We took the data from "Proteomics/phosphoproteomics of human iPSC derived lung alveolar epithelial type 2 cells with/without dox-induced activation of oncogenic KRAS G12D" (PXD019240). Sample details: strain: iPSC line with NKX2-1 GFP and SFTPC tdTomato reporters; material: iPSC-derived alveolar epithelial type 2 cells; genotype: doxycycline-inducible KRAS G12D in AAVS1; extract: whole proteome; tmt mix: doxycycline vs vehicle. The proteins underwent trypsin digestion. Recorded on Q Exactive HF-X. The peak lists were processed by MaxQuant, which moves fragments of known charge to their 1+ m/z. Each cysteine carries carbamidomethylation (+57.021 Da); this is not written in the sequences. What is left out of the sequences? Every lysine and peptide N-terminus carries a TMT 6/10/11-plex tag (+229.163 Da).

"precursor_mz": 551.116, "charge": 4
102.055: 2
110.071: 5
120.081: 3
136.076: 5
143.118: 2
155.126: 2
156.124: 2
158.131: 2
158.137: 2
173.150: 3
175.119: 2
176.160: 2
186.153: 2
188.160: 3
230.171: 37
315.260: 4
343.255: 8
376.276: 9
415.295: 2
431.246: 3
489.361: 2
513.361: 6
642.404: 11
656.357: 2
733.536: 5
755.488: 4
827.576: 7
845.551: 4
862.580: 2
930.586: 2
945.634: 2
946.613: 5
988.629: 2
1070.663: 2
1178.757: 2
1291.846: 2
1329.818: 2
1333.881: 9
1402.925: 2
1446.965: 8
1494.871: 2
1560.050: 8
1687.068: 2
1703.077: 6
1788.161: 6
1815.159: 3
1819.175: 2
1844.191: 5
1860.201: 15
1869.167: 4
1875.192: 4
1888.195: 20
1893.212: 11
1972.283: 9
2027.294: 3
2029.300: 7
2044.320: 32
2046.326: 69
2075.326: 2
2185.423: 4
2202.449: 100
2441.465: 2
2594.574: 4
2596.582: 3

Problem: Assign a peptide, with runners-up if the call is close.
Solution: LAVEILNKEKK (confidence 0.99)

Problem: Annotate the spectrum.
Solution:
y1	376.276
y2	733.536
y3	862.580
y5	1333.881
y6	1446.965
y7	1560.050
y9	1788.161
b1	343.255
b3	513.361
b4	642.404
b5	755.488
y3-17	845.551
a1	315.260
Imm-E	102.055
tag ion	230.171

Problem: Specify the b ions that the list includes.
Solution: b1, b3, b4 and b5.

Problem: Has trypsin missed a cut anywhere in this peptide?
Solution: 2, C-terminal to K8 and K10.